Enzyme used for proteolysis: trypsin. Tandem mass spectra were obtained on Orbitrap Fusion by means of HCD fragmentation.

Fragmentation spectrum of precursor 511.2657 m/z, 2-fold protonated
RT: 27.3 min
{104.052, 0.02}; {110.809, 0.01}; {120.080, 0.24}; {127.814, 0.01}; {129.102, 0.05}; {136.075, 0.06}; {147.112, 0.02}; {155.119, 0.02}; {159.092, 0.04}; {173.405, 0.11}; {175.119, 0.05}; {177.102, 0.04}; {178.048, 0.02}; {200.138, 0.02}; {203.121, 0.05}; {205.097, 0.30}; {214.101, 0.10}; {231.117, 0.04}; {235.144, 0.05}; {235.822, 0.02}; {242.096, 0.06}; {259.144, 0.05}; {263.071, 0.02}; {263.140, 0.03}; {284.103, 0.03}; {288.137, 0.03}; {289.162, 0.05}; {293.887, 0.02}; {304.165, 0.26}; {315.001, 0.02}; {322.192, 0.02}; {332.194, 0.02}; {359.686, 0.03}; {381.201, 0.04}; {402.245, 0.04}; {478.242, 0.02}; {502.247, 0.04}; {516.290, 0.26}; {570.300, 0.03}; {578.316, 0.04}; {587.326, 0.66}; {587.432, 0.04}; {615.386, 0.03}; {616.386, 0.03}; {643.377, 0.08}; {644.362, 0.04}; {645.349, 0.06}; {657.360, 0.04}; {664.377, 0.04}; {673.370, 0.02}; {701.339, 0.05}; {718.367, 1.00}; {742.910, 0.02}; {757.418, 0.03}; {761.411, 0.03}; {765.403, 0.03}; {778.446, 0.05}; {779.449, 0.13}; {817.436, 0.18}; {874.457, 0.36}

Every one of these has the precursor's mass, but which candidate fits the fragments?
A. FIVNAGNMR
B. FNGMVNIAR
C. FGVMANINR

Choice C (FGVMANINR). b and y ions matched: 2 for A, 2 for B and 11 for C.

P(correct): 99%
Peaks accounted for:
m/z 104.05: imm M
m/z 120.08: imm F
m/z 175.12: y1
m/z 177.10: a2
m/z 203.12: internal VM-CO
m/z 205.10: b2
m/z 231.12: internal VM
m/z 288.14: internal GVM
m/z 289.16: y2
m/z 304.17: b3
m/z 359.69: y6²⁺
m/z 402.25: y3
m/z 516.29: y4
m/z 570.30: y5-NH3
m/z 587.33: y5
m/z 701.34: y6-NH3
m/z 718.37: y6
m/z 817.44: y7
m/z 874.46: y8